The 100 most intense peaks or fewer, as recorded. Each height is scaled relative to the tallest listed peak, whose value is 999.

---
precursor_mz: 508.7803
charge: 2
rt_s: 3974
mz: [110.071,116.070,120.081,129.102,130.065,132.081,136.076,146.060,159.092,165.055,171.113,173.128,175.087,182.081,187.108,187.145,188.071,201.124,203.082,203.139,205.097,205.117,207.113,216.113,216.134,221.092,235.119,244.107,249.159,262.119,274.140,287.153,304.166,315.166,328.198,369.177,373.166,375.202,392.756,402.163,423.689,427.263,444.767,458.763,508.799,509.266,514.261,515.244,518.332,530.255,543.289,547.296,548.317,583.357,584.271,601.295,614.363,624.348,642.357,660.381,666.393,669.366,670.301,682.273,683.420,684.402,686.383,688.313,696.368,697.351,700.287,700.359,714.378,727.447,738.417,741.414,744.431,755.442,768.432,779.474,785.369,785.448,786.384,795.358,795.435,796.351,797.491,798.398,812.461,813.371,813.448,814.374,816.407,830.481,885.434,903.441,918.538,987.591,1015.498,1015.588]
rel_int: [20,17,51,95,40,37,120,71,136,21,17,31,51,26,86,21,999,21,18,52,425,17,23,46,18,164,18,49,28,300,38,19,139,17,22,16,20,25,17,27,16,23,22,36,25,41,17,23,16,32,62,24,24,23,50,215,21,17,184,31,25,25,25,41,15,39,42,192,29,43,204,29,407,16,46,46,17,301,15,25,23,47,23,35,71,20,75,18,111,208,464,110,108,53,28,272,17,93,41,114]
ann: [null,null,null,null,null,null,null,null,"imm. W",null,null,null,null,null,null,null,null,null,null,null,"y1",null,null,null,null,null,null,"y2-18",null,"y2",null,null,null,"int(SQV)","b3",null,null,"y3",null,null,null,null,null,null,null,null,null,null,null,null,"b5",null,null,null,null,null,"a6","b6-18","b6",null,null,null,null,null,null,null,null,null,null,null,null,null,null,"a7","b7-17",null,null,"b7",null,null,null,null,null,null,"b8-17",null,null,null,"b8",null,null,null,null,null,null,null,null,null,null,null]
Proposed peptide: KAQSQVLGW
Confidence: very strong
Close rivals: n/a
Mods: none | Chemical formula: C46H73N13O13 | Precursor mass error: +1.0 ppm | Intensity explained: 23% | Cleavages seen: 5 of 8 | Protein match: Calcium homeostasis modulator protein 6 (CALHM6, Q5R3K3) | Species: Homo sapiens | Observed mass: 1015.546 Da
Looks chimeric with: KASENAIVW, 2+, precursor 509.27. Ions: y2 = 304.166, b5 = 530.255, b6 = 601.295, b7 = 714.378, b8 = 813.448

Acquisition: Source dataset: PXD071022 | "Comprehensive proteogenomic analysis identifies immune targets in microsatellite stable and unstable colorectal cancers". The analysed material came from Homo sapiens. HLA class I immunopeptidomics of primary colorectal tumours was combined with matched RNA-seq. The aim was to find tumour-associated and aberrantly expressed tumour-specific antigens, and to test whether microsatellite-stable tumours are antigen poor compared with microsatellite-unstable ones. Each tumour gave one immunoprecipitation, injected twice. Experimental condition: material: primary tumor tissue (colon); clinical group: colorectal adenocarcinoma; extract: HLA class I peptides (W6/32 immunoprecipitation). Sample preparation did not include digestion with a protease. Recorded on Orbitrap Ascend.